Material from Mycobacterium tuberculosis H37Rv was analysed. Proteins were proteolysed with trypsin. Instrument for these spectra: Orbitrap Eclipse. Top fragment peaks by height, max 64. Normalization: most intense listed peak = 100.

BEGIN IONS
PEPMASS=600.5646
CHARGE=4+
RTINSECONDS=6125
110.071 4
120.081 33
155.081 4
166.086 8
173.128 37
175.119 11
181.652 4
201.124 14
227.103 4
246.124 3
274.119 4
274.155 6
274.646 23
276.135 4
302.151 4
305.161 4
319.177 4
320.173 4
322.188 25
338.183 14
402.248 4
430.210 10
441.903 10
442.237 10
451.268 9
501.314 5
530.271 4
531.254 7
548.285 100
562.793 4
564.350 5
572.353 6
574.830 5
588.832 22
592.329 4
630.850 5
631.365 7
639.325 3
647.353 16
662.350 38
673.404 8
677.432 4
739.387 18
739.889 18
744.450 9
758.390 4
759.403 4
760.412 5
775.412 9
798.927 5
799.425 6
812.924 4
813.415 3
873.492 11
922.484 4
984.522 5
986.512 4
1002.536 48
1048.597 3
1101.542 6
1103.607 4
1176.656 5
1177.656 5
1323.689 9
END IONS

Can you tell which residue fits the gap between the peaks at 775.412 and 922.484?
Gap of 147.072 observed, consistent with residue mass 147.068 for phenylalanine (F).

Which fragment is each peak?
y1 175.119, y2 322.188, y4 548.285, y4(2+) 274.646, y5 647.353, y6 775.412, y7 922.484, b2 201.124, b3 338.183, b4 451.268, b5 564.350, b6 677.432, b9 1048.597, b10 1176.656, b10(2+) 588.832, b11 1323.689, b11(2+) 662.350, b11(3+) 441.903, b13(2+) 739.387, b14(2+) 812.924, y2-17 305.161, y4-18 530.271, y4-17 531.254, y6-17 758.390, b3-18 320.173, a2 173.128, internal-PG 155.081, internal-PE 227.103, internal-FQ 276.135, internal-PGF 302.151, internal-PGFQ 430.210, imm H 110.071, imm F 120.081, b11(3+) isotope 442.237, b13(2+) isotope 739.889, b10 isotope 1177.656

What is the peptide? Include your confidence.
  SLHLILSHFQM(+15.99)PGFQVPEFR - 0.99

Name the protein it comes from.
Putative acyl-[acyl-carrier-protein] desaturase DesA1 (desA1, P9WNZ7), residues 222 to 241.

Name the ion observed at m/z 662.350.
What appears at m/z 662.350 is b11(2+), namely the first 11 residues (SLHLILSHFQM), charge 2+.

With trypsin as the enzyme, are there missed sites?
Count: 0.